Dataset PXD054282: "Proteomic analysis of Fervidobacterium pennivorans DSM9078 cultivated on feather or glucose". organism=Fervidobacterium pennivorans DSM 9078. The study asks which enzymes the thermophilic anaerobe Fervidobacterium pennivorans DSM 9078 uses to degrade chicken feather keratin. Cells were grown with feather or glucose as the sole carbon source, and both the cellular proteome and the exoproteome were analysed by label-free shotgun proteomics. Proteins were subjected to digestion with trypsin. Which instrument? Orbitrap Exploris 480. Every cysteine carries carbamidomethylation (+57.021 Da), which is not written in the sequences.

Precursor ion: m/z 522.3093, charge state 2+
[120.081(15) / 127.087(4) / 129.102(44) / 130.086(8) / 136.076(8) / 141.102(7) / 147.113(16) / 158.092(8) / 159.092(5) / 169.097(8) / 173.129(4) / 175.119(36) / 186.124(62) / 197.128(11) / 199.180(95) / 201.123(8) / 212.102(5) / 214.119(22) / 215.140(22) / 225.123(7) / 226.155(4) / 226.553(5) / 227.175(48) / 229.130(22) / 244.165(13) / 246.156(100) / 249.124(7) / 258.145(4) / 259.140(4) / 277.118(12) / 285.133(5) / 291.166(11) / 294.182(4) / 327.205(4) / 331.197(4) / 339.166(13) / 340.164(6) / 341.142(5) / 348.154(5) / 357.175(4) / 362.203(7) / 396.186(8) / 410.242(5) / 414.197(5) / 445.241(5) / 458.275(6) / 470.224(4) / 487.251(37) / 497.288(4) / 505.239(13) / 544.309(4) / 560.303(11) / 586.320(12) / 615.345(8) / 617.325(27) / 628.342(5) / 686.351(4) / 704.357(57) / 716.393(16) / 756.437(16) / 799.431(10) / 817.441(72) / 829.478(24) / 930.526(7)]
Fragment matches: 147.11 y1 +K | 291.17 y3 +SG | 362.20 y4 +A | 560.30 y6 +PT | 617.33 y7 +G | 704.36 y8 +S | 817.44 y9 +I | 930.53 y10 +I | 227.18 b2 +II | 129.10 y1-H2O | 130.09 y1-NH3 | 186.12 y2-H2O | 445.24 y5-H2O | 686.35 y8-H2O | 799.43 y9-H2O | 199.18 a2 | 258.15 int ISG | 357.18 int PTAS | 414.20 int PTASG
Top hit: IIISGPTASGK
Assignment confidence: 99%
Alternative assignments: nothing close
PTMs: none
Formula: C46H82N12O15
Calculated mass: 1042.6023 Da
Intensity explained: 48%
Bond coverage: 8 of 10
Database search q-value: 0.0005
Measured neutral mass: 1042.604 Da
Residues whose order the peaks leave open: P6-T7, S9-G10